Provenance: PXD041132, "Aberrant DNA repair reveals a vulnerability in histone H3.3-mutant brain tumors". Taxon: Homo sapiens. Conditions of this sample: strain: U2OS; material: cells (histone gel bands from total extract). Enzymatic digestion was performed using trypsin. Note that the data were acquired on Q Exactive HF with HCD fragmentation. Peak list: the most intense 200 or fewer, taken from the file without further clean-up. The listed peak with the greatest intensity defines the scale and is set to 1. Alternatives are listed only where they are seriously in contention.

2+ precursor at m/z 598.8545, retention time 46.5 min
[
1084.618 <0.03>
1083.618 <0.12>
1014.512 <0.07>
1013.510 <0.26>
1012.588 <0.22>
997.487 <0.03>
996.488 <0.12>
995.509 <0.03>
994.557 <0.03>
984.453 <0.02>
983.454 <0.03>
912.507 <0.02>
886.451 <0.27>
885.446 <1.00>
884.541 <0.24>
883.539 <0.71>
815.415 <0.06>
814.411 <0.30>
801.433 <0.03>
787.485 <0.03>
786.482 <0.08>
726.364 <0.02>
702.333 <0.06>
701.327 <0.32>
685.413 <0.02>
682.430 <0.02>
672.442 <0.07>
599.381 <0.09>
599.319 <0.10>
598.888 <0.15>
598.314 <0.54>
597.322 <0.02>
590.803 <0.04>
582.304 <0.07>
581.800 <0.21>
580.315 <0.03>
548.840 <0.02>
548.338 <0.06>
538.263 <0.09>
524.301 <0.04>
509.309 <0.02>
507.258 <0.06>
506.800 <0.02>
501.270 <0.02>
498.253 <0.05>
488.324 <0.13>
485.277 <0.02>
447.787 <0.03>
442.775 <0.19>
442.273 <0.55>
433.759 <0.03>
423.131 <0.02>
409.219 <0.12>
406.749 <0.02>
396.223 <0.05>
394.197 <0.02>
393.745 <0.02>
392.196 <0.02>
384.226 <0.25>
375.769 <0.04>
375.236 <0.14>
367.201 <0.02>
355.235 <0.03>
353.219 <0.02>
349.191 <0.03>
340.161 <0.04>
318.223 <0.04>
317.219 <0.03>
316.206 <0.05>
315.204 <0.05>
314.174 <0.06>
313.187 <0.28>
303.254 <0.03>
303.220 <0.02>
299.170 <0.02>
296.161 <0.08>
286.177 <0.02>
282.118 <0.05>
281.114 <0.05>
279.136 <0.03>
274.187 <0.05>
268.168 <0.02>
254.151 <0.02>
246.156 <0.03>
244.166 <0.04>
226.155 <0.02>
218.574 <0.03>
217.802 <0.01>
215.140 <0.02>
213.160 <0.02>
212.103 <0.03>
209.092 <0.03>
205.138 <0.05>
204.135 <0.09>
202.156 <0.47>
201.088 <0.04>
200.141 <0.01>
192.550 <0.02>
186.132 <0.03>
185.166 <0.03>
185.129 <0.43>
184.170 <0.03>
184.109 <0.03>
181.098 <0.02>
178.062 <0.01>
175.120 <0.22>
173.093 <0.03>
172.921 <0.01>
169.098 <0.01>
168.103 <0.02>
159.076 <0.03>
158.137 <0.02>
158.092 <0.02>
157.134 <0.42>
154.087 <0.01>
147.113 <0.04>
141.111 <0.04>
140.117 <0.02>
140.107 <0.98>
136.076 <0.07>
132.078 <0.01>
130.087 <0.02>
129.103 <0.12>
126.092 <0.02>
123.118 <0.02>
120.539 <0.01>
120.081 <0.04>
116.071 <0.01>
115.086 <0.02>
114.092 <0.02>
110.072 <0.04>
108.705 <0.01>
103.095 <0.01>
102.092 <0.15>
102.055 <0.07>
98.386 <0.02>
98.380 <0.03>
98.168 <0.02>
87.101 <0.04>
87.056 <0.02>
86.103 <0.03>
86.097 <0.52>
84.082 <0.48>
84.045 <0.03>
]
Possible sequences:
  IAEPNK(prop)LTVR (prob. 90%)
Formula: C53H93N15O16; Explained intensity: 34%; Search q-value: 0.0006; Organism: Homo sapiens
Peak labels:
Imm-E-H2O: 84.05
Imm-L/I: 86.10
Imm-N: 87.06
Imm-L/I 13C: 87.10
Imm-E: 102.06
a2+: 157.13
y1-NH3+: 158.09
a2+ 13C: 158.14
y1+: 175.12
b2+: 185.13
b2+ 13C: 186.13
y2+: 274.19
a3+: 286.18
b3-H2O+: 296.16
b3+: 314.17
y3+: 375.24
y6++: 393.75
int PNK(prop): 396.22
y7-NH3++: 433.76
y7++: 442.27
y7++ 13C: 442.78
y4+: 488.32
y8++: 506.80
b5-H2O+: 507.26
int PNK(prop)L: 509.31
y5+: 672.44
y6+: 786.48
y6+ 13C: 787.49
y7+: 883.54
y7+ 13C: 884.54
y8+: 1012.59
y9+: 1083.62
y9+ 13C: 1084.62